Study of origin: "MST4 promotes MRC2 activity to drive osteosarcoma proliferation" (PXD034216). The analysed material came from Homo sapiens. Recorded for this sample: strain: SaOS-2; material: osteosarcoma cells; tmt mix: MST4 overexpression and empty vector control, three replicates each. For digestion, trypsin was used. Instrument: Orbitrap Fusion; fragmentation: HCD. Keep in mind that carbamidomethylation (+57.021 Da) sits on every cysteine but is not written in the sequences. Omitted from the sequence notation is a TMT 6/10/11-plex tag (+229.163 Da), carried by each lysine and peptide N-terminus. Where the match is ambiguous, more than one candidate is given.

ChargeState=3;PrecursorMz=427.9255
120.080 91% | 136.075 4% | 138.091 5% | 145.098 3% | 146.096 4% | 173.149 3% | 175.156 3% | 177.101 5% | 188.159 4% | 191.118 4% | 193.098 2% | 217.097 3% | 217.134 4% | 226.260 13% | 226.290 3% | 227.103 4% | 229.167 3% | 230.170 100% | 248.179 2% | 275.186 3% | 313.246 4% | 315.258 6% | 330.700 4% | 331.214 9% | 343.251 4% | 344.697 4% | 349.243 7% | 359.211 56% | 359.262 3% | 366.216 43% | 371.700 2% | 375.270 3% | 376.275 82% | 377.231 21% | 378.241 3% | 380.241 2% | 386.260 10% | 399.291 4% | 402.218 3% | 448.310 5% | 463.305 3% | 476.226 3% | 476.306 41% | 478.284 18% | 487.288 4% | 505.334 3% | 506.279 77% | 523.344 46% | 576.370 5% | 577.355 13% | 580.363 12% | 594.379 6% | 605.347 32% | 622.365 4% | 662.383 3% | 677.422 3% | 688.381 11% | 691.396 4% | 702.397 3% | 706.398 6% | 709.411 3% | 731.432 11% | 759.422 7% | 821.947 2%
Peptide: FVPEGFK
Posterior probability: 0.99
Modifications: only the fixed ones
Chemical formula: C57[13C]8H98N10[15N]2O14
Calculated mass: 1280.7535 Da
Precursor error: +0.9 ppm
Intensity explained: 51%
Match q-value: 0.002
Species: Homo sapiens
Measured neutral mass: 1280.755 Da
Stretches of unproven order: none
Ion assignments:
376.28 → y1
523.34 → y2
580.36 → y3
709.41 → y4
377.23 → b1
476.31 → b2
702.40 → b4
759.42 → b5
505.33 → y2-H2O
691.40 → y4-H2O
349.24 → a1
448.31 → a2
731.43 → a5
120.08 → imm F
230.17 → cleaved tag